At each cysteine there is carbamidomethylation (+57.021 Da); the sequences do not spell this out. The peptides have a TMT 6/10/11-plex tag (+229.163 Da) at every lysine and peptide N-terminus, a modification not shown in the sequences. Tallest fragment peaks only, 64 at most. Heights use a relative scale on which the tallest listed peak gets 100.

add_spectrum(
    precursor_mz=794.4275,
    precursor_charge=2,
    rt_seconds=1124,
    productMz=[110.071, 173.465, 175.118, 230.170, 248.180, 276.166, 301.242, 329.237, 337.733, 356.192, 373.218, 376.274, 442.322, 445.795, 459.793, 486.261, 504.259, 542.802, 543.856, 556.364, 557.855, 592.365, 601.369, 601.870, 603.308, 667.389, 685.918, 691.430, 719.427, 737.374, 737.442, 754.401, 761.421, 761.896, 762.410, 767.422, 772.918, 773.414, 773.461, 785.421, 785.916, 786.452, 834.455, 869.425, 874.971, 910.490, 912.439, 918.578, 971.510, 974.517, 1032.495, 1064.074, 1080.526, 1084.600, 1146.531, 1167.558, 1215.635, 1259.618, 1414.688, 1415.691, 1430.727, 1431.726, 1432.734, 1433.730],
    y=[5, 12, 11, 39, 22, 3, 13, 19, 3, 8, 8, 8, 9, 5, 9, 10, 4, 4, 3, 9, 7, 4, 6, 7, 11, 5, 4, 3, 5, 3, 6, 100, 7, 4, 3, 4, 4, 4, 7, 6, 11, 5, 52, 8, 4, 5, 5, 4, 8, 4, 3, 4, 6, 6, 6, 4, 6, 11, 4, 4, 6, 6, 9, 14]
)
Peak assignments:
754.401 → y6
834.455 → b5
230.170 → cleaved tag
329.237 → b1
301.242 → a1
785.916 → prec-NH3 2+
175.118 → y1
1259.618 → y10
486.261 → b6 2+
556.364 → b3
442.322 → b2
971.510 → b6
869.425 → y7
373.218 → y3
356.192 → y3-NH3
785.421 → prec-H2O 2+
1146.531 → y9
1215.635 → b8
1084.600 → b7
110.071 → H immonium
719.427 → b4
504.259 → y4
542.802 → b7 2+
276.166 → y2
691.430 → a4
737.374 → y6-NH3
1032.495 → y8
Leading candidate: VINYN[Deamidated]HLMPTR
Probability correct: 0.99
Precursor error: -2.4 ppm
Share of listed intensity explained: 61%
Backbone bonds with an ion: 10 of 10
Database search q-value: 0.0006
Protein match: 60S ribosomal protein L27 (CTHT_0002720, G0RZE9)
Position in protein: 73-83
Measured neutral mass: 1586.840 Da
Order not shown by the fragments: none

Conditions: The sample was prepared from Thermochaetoides thermophila. The sample: strain: CGMCC 3.17990; material: mycelium; medium: CCM medium; time: 3 days growth; temperature: 30, 50 and 55 °C mixed in one TMT set; fraction: 12. Peptides were generated by digestion with trypsin. These are HCD spectra acquired on Q Exactive Plus.